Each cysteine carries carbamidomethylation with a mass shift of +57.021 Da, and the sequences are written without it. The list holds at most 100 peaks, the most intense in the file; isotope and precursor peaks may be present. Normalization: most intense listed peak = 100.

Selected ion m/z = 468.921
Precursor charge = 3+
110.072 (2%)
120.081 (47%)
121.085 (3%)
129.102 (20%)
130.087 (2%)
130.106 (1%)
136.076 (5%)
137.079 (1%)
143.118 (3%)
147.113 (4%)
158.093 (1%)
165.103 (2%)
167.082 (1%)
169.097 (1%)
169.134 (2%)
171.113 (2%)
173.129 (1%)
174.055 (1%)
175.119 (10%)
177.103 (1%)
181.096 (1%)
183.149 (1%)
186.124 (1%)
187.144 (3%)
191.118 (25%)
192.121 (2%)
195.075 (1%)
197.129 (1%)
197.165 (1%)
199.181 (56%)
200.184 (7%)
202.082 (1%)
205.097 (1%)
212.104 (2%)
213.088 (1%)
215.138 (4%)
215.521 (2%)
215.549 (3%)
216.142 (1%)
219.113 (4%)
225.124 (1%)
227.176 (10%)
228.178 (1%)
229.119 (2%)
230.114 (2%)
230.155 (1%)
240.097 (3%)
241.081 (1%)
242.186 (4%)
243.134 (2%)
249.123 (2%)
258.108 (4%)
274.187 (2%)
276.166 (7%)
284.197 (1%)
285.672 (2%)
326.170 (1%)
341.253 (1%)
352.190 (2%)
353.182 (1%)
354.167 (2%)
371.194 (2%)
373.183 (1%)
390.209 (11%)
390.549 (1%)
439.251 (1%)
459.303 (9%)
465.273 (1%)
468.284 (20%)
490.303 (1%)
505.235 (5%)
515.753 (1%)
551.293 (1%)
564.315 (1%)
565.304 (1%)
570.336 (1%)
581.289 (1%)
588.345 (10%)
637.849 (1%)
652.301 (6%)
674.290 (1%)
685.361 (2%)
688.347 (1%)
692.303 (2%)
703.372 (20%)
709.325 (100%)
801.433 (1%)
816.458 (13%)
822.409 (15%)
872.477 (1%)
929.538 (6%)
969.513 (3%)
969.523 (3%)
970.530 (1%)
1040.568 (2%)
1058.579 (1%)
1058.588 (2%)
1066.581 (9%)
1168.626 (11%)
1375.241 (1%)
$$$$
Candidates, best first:
- AFQELIDEGKVR | 99%
PTMs: none; Chemical formula: C62H101N17O20; Bond coverage: 9 of 11; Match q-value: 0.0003; From protein: NADP-dependent oxidoreductase domain-containing protein (LOC100830287, I1GQB3); Organism: Brachypodium distachyon; Order not fixed by the main ion series: A1-F2, G9-K10
Peak assignments: immonium F at 120.081; immonium F 13C at 121.085; y1-NH3 at 158.093; y1 at 175.119; a2 at 191.118; a2 13C at 192.121; b2 at 219.113; y4++ at 230.155; y2 at 274.187; y5-H2O++ at 285.672; y6++ at 352.190; internal-QEL-H2O at 353.182; internal-QEL at 371.194; y4 at 459.303; y8++ at 465.273; y5-H2O at 570.336; y5 at 588.345; b6-NH3 at 685.361; y6 at 703.372; y7 at 816.458; y8 at 929.538; y9-H2O at 1040.568; y9 at 1058.588; y10-H2O at 1168.626

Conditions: Species: Brachypodium distachyon. Recorded for this sample: material: leaf; health: healthy; extract: co-immunoprecipitation eluate, in-gel trypsin digest. The proteins had been digested by trypsin. Instrument used: Q Exactive HF. Fragments with a clear isotope pattern were recalculated as singly charged ions.